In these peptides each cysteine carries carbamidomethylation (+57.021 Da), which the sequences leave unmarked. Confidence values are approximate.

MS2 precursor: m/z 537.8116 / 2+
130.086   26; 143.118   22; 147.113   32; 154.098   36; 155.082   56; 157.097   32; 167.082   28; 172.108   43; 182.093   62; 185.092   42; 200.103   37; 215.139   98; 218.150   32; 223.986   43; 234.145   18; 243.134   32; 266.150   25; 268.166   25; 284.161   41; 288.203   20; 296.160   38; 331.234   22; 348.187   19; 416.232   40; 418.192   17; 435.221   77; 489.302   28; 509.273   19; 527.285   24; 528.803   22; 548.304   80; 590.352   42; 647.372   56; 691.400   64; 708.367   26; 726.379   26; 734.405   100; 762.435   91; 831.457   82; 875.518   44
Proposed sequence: QAIATTSALAK (very high, 99%)
PTMs: none | Chemical formula: C46H83N13O16 | Calculated mass: 1073.6081 Da | Explained intensity: 37% | Source protein: UspA domain-containing protein (KK1_038887, A0A151RBM4) | Neutral mass: 1073.609 Da | Residues the ladder does not order: Q1-A2, S7-A8
Peak labels:
  147.11 y1 +K
  218.15 y2 +A
  331.23 y3 +L
  489.30 y5 +SA
  590.35 y6 +T
  691.40 y7 +T
  762.44 y8 +A
  875.52 y9 +I
  200.10 b2 +QA
  130.09 y1-17
  182.09 b2-18
  296.16 b3-17
  726.38 b8-18
  172.11 a2
  528.80 parent-18^2+
Probably co-isolated: IEPSVISNSK, 2+, precursor 537.29. Ions: y2 234.15, b2 243.13, y3 348.19, y4 435.22, y5 548.30, y6 647.37, y7 734.41, y8 831.46

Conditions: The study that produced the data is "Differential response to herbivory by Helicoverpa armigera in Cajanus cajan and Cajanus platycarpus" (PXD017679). Sampled organism(s): Cajanus cajan. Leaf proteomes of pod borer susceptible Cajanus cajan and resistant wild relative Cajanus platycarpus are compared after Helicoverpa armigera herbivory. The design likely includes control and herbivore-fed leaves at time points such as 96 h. The sample: material: leaf. Proteins were digested with trypsin. Spectra were acquired on Q Exactive HF.